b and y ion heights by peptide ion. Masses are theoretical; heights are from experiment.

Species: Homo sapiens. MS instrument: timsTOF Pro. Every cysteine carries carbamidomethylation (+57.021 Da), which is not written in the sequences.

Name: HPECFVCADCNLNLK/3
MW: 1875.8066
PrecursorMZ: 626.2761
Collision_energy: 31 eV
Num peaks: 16
364.1616 51 b3
374.2398 41 y3
474.2344 49 y8 2+
524.1922 95 b4
554.2497 30 y9 2+
601.3668 44 y5
671.2606 43 b5
757.3334 33 y12 2+
761.3975 50 y6
770.3290 84 b6
876.4244 100 y7
930.3597 20 b7
947.4615 61 y8
1001.3968 22 b8
1107.4922 48 y9
1206.5605 25 y10

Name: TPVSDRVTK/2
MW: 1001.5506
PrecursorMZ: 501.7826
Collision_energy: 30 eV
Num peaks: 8
503.3300 18 y4
618.3569 30 y5
656.3362 37 b6
705.3890 100 y6
755.4046 50 b7
804.4574 36 y7
856.4523 12 b8
901.5101 50 y8

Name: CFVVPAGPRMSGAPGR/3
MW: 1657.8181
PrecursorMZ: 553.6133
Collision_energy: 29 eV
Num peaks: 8
528.7720 70 y11 2+
544.2838 59 y6
665.8234 43 b13 2+
675.3243 76 y7
676.3668 40 y14 2+
714.3497 100 b14 2+
984.5084 35 b9
985.4996 48 y10

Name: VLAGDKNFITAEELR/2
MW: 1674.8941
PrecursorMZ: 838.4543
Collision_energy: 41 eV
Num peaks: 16
341.2183 5 b4
417.2456 45 y3
456.2453 51 b5
546.2882 28 y4
584.3402 58 b6
617.3253 100 y5
698.3832 65 b7
718.3730 45 y6
831.4570 47 y7
845.4516 58 b8
978.5255 41 y8
1059.5834 92 b10
1092.5684 56 y9
1220.6633 12 y10
1392.7118 19 y12
1463.7489 34 y13

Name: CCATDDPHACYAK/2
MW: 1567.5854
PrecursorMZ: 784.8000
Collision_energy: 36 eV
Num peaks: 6
321.0686 72 b2
381.2133 52 y3
392.1057 100 b3
541.2439 27 y4
1177.4943 55 y10
1248.5314 38 y11